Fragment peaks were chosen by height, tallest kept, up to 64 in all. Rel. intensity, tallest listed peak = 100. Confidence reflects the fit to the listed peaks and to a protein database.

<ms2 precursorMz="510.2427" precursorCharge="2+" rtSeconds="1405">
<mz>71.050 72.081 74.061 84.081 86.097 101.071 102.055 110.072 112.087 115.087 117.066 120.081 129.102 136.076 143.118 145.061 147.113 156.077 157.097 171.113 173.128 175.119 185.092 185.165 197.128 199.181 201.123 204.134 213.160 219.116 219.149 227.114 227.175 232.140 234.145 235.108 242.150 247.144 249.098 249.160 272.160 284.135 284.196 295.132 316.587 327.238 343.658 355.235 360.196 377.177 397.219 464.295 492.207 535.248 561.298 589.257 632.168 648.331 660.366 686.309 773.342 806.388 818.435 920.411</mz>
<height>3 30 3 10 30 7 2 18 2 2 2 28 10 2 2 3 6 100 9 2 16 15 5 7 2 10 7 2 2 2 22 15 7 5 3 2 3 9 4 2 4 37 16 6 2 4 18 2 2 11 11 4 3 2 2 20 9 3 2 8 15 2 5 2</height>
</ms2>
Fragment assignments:
- y1 +R, 175.119
- y3 +SD, 377.177
- y4 +D, 492.207
- y5 +P, 589.257
- y5^2+, 295.132
- y6 +P, 686.309
- y6^2+, 343.658
- y7 +S, 773.342
- y8 +F, 920.411
- b2 +VF, 247.144
- a2, 219.149
- Imm-V, 72.081
- Imm-R-NH3, 112.087
- Imm-F, 120.081
Proposed peptides: {"VFSPPDSDR": "99%"}
Chemical formula: C44H66N12O16
Calculated monoisotopic mass: 1018.4720 Da
Share of listed intensity explained: 31%
Backbone bonds with an ion: 7 of 8
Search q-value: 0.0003
Order not shown by the fragments: S7-D8

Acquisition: The sample derives from Canis lupus familiaris. Recorded for this sample: strain: adipose-derived mesenchymal stem cells; material: secretome (conditioned culture medium); health: healthy donor; medium: serum-free DMEM low glucose, 48 h; extract: TCA/deoxycholate protein precipitation, trypsin digest. Enzymatic digestion was performed using trypsin. Acquired on Q Exactive Plus.